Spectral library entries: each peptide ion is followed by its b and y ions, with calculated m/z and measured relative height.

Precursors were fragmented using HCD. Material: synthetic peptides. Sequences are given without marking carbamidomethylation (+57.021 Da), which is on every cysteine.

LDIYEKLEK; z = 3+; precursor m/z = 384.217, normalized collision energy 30
147.113 19 y1
229.118 30 b2
276.155 11 y2
389.239 23 y3
405.224 32 y6++
461.766 10 y7++
517.334 27 y4
519.279 12 y8++
646.377 37 y5
762.403 3 b6
809.440 100 y6

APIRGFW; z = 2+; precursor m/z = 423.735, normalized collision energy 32
169.097 9 b2
205.097 29 y1
352.166 4 y2
388.216 84 y6++
438.282 3 b4
495.304 6 b5
565.288 33 y4
642.372 19 b6
678.372 100 y5
775.425 68 y6

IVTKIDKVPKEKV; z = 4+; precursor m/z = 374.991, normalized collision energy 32
118.086 8 y1
213.160 6 b2
246.181 22 y2
300.689 43 y5++
350.224 3 y6++
375.224 18 y3
395.252 5 y10+++
414.271 8 y7++
428.934 16 y11+++
442.302 9 b4
461.957 7 y12+++
471.785 12 y8++
503.319 15 y4
528.327 22 y9++
592.374 17 y10++
600.372 100 y5
642.898 20 y11++
699.440 10 y6
827.535 5 y7
942.562 8 y8
1055.646 5 y9

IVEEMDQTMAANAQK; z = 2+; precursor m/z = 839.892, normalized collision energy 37
147.113 27 y1
213.160 100 b2
275.171 22 y2
342.202 45 b3
346.208 38 y3
460.251 59 y4
471.245 22 b4
531.289 68 y5
602.326 78 y6
733.366 46 y7
834.414 40 y8
962.472 16 y9
1077.499 32 y10
1208.540 9 y11
1337.582 7 y12
1466.625 5 y13

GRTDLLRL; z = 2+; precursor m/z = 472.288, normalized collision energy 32
132.102 15 y1
214.130 15 b2
288.203 15 y2
401.287 46 y3
406.741 54 b7++
430.204 100 b4
514.371 77 y4
543.289 69 b5
629.398 31 y5
656.373 54 b6
730.446 69 y6

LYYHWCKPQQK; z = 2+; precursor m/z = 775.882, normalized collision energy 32
147.113 6 y1
275.171 23 y2
277.155 49 b2
403.230 5 y3
440.218 5 b3
487.747 4 y7++
500.283 100 y4
556.277 58 y8++
577.277 36 b4
628.378 20 y5
637.809 39 y9++
638.800 15 b9++
702.830 7 b10++
719.340 15 y10++
763.356 22 b5
788.408 45 y6
923.387 16 b6
974.488 78 y7
1051.482 19 b7
1111.547 29 y8
1274.610 14 y9
1276.593 9 b9

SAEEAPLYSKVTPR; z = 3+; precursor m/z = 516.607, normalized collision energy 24
159.076 37 b2
272.172 2 y2
288.119 8 b3
344.211 2 y6++
373.219 3 y3
417.162 3 b4
425.743 4 y7++
472.288 3 y4
482.285 3 y8++
488.199 2 b5
530.811 54 y9++
566.330 43 y10++
600.383 1 y5
630.851 53 y11++
687.415 3 y6
695.372 100 y12++
730.891 5 y13++
850.478 2 y7
1060.615 2 y9

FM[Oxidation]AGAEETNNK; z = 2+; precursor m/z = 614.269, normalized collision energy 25
147.113 2 y1
261.156 3 y2
295.111 40 b2
366.148 18 b3
375.199 4 y3
423.170 4 b4
467.217 1 y9++
476.246 7 y4
494.207 5 b5
540.735 15 y10++
605.289 7 y5
623.249 4 b6
734.332 13 y6
752.292 2 b7
805.369 8 y7
862.390 32 y8
933.427 100 y9
967.383 1 b9
1080.463 2 y10
1081.426 1 b10